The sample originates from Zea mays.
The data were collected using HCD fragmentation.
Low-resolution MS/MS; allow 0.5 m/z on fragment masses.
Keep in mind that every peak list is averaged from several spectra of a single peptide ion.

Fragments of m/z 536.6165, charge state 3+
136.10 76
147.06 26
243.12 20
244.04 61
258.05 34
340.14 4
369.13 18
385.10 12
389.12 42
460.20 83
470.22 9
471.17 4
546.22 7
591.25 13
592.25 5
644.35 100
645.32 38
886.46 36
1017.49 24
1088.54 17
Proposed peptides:
  GDALYAMELALALEK (prob. 99%)
Modified residues: none
Chemical formula: C72H118N16O23S
Calculated monoisotopic mass: 1606.8276 Da
Protein: Ferritin-1, chloroplastic (FER1, P29036)
Residues: 172-186
Species: Zea mays
Peak assignments: y6 at 644.35 | y4 at 460.20 | immonium Y at 136.10 | b3 at 244.04 | y3 at 389.12 | y6 13C at 645.32 | y8 at 886.46 | y2-H2O at 258.05 | y1 at 147.06 | y9 at 1017.49 | y10 at 1088.54 | b6 at 591.25 | b6 13C at 592.25 | b4-NH3 at 340.14